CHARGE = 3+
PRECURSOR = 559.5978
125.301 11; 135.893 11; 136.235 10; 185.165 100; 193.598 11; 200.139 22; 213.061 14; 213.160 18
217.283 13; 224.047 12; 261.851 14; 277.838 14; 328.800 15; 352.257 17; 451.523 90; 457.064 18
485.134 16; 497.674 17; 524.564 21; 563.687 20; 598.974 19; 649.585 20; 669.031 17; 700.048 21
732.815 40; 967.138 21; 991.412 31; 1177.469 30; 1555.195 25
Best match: IVSSIGETEM[+15.9949]DSQHK [tentative]
Measured neutral mass: 1675.772 Da
Assigned peaks:
185.165  a2
213.160  b2
732.815  y13^2
991.412  y8
1177.469  y10

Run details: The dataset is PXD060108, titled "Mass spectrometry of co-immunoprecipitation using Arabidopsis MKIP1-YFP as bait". Derived from Arabidopsis thaliana. Sample conditions: strain: Col-0; extract: anti-YFP co-immunoprecipitate. Protease: trypsin. Acquisition instrument: Q Exactive. Fragments with a clear isotope pattern were recalculated as singly charged ions.